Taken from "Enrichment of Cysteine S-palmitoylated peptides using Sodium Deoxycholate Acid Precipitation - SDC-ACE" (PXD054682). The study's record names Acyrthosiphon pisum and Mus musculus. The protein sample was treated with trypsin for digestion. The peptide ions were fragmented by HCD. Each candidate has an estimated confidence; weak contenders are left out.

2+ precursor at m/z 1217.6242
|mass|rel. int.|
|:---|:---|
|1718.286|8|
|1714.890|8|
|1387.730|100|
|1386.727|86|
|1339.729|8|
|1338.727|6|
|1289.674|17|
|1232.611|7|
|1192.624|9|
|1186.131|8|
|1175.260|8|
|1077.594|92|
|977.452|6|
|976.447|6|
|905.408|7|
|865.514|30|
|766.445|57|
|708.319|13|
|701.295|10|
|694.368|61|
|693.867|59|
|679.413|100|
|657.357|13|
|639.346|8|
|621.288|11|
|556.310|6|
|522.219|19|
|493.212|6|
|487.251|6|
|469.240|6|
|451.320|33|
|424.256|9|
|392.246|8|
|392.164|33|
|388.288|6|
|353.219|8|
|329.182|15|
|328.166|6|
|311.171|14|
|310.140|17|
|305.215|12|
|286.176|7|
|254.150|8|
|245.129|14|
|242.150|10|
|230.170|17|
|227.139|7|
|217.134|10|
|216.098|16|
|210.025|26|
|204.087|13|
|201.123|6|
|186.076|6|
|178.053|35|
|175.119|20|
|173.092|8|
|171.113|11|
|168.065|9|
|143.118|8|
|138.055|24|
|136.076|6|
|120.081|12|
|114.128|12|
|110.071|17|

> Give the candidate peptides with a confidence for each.
1. AVASLNTPFM[Oxidation]PPDPDVSPMK[TMTpro] (confidence 0.90)
2. AVASLNTP[Oxidation]FMPPDPDVSPMK[TMTpro] (confidence 0.05)

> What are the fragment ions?
120.081,immonium F
143.118,a2
171.113,b2
201.123,SL internal
216.098,NT internal
217.134,PF-CO internal
242.150,b3
245.129,PF internal
305.215,whole tag
310.140,PPD internal
311.171,b4-H2O
329.182,b4
392.164,PFM[Oxidation] internal
424.256,b5-H2O
451.320,y1
493.212,TPFM[Oxidation] internal
522.219,PPDPD internal
556.310,b6
621.288,PPDPDV internal
639.346,b7-H2O
657.357,b7
679.413,y3
693.867,y10++
694.368,y10++ M+1
701.295,PFM[Oxidation]PPD internal
766.445,y4
865.514,y5
1077.594,y7
1192.624,y8
1289.674,y9
1386.727,y10
1387.730,y10 M+1

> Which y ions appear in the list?
y1, y3, y4, y5, y7, y8, y9 and y10.

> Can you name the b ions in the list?
b2, b3, b4, b6 and b7.